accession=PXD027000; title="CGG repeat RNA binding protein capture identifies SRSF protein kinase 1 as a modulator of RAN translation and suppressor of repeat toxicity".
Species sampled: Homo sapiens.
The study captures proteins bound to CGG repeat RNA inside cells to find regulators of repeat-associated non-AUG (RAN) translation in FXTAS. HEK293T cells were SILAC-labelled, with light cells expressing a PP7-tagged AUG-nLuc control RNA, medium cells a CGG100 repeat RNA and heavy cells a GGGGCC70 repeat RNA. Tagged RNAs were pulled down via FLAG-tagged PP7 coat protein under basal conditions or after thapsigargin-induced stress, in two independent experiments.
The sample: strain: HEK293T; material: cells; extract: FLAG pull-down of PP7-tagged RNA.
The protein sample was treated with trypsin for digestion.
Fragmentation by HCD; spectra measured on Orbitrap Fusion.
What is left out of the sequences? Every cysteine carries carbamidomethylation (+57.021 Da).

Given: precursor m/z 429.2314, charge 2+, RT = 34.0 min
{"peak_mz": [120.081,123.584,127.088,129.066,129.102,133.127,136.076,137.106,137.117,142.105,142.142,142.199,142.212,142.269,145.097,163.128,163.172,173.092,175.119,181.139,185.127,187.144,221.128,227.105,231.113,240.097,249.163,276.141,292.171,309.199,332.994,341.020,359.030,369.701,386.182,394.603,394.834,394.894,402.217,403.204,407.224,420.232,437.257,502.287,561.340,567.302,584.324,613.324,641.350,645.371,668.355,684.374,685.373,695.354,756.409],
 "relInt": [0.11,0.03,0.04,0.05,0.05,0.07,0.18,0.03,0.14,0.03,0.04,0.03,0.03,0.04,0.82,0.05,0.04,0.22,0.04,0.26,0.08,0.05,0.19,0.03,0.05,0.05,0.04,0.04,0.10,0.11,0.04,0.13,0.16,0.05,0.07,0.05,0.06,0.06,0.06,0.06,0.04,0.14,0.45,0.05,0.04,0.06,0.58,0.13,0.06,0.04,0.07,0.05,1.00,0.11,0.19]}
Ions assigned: 181.14 is y1 | 309.20 is y2 | 437.26 is y3 | 584.32 is y4 | 685.37 is y5 | 756.41 is y6 | 173.09 is b2 | 163.13 is y1-H2O | 292.17 is y2-NH3 | 567.30 is y4-NH3 | 369.70 is y6-H2O^2 | 145.10 is a2 | 420.23 is parent-H2O^2 | 120.08 is imm F
Shortlist:
* TATFQQR[Label:13C(6)] [0.99]
Elemental formula: C30[13C]6H58N12O12
Theoretical neutral mass: 856.4498 Da
Error: -1.9 ppm
Matched intensity: 61%
Bonds covered: 6 of 6
Source protein: Polymerase delta-interacting protein 3 (POLDIP3, Q9BY77)
Residues: 47-53
Organism: Homo sapiens
Order not fixed by the main ion series: none